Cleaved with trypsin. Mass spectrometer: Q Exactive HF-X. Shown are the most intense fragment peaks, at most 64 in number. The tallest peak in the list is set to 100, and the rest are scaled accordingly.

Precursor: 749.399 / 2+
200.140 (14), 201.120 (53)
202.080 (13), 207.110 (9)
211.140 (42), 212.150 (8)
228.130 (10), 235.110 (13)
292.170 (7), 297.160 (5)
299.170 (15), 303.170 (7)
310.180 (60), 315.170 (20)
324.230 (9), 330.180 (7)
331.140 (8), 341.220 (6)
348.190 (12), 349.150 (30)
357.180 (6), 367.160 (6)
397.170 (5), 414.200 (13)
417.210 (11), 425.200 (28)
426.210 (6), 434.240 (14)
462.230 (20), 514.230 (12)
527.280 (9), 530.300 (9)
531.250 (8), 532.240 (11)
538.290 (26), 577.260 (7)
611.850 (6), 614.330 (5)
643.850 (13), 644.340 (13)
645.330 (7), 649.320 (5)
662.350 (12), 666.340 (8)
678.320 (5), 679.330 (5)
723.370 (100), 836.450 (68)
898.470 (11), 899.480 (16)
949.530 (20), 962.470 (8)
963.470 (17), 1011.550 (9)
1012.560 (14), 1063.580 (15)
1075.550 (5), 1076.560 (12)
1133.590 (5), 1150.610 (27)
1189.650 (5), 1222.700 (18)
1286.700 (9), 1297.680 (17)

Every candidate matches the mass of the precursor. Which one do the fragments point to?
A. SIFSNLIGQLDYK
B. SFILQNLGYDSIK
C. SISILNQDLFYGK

Pick A, SIFSNLIGQLDYK.

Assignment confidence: almost certain
Assignments: b2+ 201.120 | internal-SN 202.080 | internal-IGQ 299.170 | y2+ 310.180 | b3-H2O+ 330.180 | internal-FSN-H2O 331.140 | internal-NLI 341.220 | b3+ 348.190 | internal-FSN 349.150 | internal-GQLD 414.200 | b4-H2O+ 417.210 | y3+ 425.200 | b5-H2O+ 531.250 | b5-NH3+ 532.240 | y4+ 538.290 | b6-H2O+ 644.340 | b6-NH3+ 645.330 | y5-NH3+ 649.320 | b6+ 662.350 | y5+ 666.340 | y6+ 723.370 | y7+ 836.450 | y8+ 949.530 | y9+ 1063.580 | y10-NH3+ 1133.590 | y10+ 1150.610 | y11+ 1297.680